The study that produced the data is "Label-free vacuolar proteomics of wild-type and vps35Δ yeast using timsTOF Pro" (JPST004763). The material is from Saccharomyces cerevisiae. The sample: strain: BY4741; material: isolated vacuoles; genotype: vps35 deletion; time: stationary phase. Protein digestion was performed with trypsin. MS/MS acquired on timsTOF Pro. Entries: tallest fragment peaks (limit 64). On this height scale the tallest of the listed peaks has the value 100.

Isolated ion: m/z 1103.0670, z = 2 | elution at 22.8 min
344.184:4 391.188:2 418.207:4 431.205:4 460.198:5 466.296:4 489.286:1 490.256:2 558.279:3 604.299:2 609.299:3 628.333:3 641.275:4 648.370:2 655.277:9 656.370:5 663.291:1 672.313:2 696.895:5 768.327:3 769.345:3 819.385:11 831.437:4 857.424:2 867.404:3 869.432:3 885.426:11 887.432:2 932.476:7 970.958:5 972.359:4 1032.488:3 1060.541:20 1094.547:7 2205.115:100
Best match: LTEDVNNVFLQLSQNVSER
Confidence: fairly high, 90%
PTMs: none; Calculated mass: 2204.1073 Da; Precursor mass error: +5.5 ppm; Cleavages seen: 11 of 18; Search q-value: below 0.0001; Precursor neutral mass: 2204.119 Da; Residues whose order the peaks leave open: L1-E3, D4-V5, N7-V8, S13-Q14, S17-R19
Identified fragments: b3 at 344.184, y3 at 391.188, y4 at 490.256, b5 at 558.279, y5 at 604.299, b6-NH3 at 655.277, b6 at 672.313, b7-NH3 at 769.345, y7 at 819.385, a8 at 857.424, b8-H2O at 867.404, b8 at 885.426, y8 at 932.476, b9 at 1032.488, y9 at 1060.541, parent-NH3++ at 1094.547